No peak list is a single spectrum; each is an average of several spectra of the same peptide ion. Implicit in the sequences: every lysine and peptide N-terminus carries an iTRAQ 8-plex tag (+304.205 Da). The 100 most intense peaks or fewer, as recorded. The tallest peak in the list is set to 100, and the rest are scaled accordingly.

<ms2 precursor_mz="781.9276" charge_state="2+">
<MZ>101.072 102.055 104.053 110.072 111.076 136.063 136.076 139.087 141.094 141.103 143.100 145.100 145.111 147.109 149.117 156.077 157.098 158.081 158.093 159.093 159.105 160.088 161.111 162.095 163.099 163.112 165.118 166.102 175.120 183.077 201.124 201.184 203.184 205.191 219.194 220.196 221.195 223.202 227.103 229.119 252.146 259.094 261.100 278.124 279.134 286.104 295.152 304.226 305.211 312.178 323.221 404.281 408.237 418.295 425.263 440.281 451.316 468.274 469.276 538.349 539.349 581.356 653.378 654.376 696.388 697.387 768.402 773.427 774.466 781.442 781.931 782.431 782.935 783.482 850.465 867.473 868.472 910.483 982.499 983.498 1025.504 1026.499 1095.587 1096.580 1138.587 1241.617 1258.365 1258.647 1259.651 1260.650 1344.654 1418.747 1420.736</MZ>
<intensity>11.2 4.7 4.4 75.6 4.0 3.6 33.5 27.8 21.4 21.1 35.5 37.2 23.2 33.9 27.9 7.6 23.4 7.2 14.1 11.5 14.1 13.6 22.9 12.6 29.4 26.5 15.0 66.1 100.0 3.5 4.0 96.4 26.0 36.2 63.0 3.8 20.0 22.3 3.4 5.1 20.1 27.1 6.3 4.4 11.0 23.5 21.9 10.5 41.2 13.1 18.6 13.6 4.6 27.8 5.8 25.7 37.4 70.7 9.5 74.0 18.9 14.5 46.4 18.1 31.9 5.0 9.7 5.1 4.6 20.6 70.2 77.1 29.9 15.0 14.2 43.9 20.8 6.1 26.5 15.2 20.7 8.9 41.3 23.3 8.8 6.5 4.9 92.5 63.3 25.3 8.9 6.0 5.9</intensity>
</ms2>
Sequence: YIDVDDLLHR (confidence 99%)
Elemental formula: C63[13C]7H111N18[15N]O21; Calculated mass: 1561.8407 Da; Matched intensity: 45%; Cleavages seen: 9 of 9; Protein match: PEP-dependent dihydroxyacetone kinase, phosphoryl donor subunit DhaM (dhaM, P37349); Location: 369-378; Residues the ladder does not order: none
Matched peaks:
  110.07 imm. H
  111.08 imm. H isotope
  136.08 imm. Y
  158.09 y1-NH3
  175.12 y1
  295.15 y2-NH3
  305.21 whole tag
  312.18 y2
  408.24 y3-NH3
  425.26 y3
  440.28 a1
  468.27 b1
  469.28 b1 isotope
  538.35 y4
  539.35 y4 isotope
  581.36 b2
  653.38 y5
  654.38 y5 isotope
  696.39 b3
  697.39 b3 isotope
  768.40 y6
  773.43 p-NH3^2
  781.93 p^2
  782.43 p^2 isotope
  782.94 p^2 2nd isotope
  867.47 y7
  868.47 y7 isotope
  910.48 b5
  982.50 y8
  983.50 y8 isotope
  1025.50 b6
  1026.50 b6 isotope
  1095.59 y9
  1096.58 y9 isotope
  1138.59 b7

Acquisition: Sample species: Escherichia coli. The fragments were produced by HCD.